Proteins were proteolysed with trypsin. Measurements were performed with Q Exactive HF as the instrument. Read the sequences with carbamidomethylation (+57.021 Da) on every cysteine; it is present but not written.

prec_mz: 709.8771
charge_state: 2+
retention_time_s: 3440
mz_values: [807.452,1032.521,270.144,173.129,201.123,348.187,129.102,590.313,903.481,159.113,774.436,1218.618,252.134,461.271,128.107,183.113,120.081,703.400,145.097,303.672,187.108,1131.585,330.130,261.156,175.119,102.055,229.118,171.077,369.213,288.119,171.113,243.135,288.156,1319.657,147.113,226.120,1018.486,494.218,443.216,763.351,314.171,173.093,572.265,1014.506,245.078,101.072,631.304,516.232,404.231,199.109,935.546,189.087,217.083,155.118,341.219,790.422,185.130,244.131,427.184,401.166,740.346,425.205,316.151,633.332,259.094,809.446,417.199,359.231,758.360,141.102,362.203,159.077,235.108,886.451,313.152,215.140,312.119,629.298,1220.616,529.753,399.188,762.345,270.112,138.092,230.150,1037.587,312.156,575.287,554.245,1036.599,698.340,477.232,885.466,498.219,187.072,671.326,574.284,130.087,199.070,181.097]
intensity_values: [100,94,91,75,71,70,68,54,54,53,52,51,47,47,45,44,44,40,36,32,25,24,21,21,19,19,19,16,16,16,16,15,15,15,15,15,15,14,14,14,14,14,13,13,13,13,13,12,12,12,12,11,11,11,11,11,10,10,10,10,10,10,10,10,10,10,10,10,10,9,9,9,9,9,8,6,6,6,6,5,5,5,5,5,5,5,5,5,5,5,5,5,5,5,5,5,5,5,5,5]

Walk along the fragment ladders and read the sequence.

For precursor m/z 709.8771 and charge 2+: neutral mass 1417.740 Da.

y series, reading in from the C-terminus, initial value water plus a proton (19.018):
y1 147.113: +128.095 = K
y2 261.156: +114.043 = N
y3 348.187: +87.031 = S
y4 461.271: +113.084 = L/I
y5 590.313: +129.042 = E
y6 703.400: +113.087 = L/I
y7 774.436: +71.036 = A
y8 903.481: +129.045 = E
y9 1032.521: +129.040 = E
y10 1131.585: +99.064 = V
y11 1218.618: +87.033 = S
y12 1319.657: +101.039 = T
From: last y ion; to: whole peptide (MH+); difference: 99.09 = V

From a start of one proton (1.007), the b ions read from the N-terminal end:
b2 201.123: +200.116 = tentatively L/I + S, or T + V, order unknown
b3 288.156: +87.033 = S

It matches VTSVEEAIEISNK, which is 1417.730 Da by calculation. Caveat: nothing in these steps tells L from I.

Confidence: 90%
Ion assignments:
ion	m/z
Imm-E	102.055
y1-H2O	129.102
y1-NH3	130.087
y1	147.113
internal SV-CO	159.113
internal TS-H2O	171.077
a2	173.129
b2-H2O	183.113
internal AI	185.130
internal SV	187.108
internal TS	189.087
b2	201.123
internal IE-CO	215.140
internal VE	229.118
internal IE	243.135
y2-NH3	244.131
internal EE	259.094
y2	261.156
b3-H2O	270.144
b3	288.156
internal EEA-H2O	312.119
internal EAI	314.171
internal SVE	316.151
internal EEA	330.130
y3	348.187
b4-H2O	369.213
internal TSVE	417.199
internal EEAI	443.216
y4	461.271
y5	590.313
b7-H2O	698.340
y6	703.400
y7	774.436
y8-H2O	885.466
y8-NH3	886.451
y8	903.481
y9-H2O	1014.506
y9	1032.521
y10	1131.585
y11	1218.618
y12	1319.657